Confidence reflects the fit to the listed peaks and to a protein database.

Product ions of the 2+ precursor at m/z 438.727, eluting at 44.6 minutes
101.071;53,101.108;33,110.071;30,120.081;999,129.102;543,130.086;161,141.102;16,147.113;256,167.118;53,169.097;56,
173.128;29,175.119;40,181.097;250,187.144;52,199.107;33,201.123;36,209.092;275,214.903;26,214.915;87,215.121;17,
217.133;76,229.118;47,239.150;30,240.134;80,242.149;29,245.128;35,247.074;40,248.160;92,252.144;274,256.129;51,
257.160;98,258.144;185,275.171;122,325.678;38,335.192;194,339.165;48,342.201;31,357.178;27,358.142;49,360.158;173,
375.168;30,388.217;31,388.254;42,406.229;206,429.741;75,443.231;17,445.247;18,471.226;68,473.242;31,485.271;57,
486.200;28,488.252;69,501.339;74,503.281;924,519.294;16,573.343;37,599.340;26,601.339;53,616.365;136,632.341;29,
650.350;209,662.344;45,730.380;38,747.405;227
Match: EPFPASTK
Estimated confidence: almost certain
Modifications: none; Explained intensity: 68%; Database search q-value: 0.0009; Neutral mass: 875.439 Da
Explained peaks: 101.108 immonium K | 120.081 immonium F | 129.102 y1-18 | 130.086 y1-17 | 141.102 internal PA-28 | 147.113 y1 | 169.097 internal PA | 199.107 a2 | 209.092 b2-18 | 217.133 internal PF-28 | 245.128 internal PF | 248.160 y2 | 252.144 y5^2+ | 256.129 internal PAS | 325.678 y6^2+ | 335.192 y3 | 357.178 internal PAST | 388.217 y4-18 | 406.229 y4 | 443.231 a4 | 471.226 b4 | 485.271 y5-18 | 503.281 y5 | 632.341 y6-18 | 650.350 y6 | 730.380 y7-17 | 747.405 y7

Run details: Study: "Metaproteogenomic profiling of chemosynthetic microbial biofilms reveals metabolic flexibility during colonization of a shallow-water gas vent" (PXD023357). The sample: organism: microbial mat metagenome (Epsilon- and Gammaproteobacteria); material: filamentous microbial biofilm; setting: shallow-water marine gas vent, about 3 m depth; extract: total protein, Laemmli buffer and urea, in-gel trypsin digest; method: label-free nanoLC-MS/MS, C18, Q Exactive HF, data-dependent acquisition. The digest was prepared with trypsin.